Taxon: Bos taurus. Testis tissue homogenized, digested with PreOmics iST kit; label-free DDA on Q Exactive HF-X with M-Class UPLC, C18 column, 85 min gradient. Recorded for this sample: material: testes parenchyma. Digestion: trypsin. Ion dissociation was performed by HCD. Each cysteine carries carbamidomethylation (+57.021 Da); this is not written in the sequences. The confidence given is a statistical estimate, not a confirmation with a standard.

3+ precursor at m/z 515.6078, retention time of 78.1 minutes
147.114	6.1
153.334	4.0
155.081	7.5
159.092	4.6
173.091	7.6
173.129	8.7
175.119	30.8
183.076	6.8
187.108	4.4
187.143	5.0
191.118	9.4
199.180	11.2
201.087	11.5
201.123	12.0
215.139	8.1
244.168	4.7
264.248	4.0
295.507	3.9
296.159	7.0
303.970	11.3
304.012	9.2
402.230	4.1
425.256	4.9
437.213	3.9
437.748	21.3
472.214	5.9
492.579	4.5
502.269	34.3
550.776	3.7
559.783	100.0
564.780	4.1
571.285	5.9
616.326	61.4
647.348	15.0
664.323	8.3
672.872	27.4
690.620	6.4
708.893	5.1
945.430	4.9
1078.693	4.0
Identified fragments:
- 173.09: a2
- 175.12: y1
- 183.08: b2-H2O
- 201.09: b2
- 296.16: b3-H2O
- 402.23: y6^2
- 437.21: y3
- 437.75: y7^2
- 472.21: int DEAR
- 502.27: y8^2
- 550.78: y9-H2O^2
- 559.78: y9^2
- 616.33: y10^2
- 647.35: y5
- 672.87: y11^2
Sequence: EALLDEARPLFDR
P(correct): 99%
PTMs: none
Calculated monoisotopic mass: 1543.7995 Da
Precursor error: +1.4 ppm
Explained intensity: 68%
Backbone bonds with an ion: 9 of 12
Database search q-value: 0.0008
Order taken from the database: E1-A2, P9-L10, F11-D12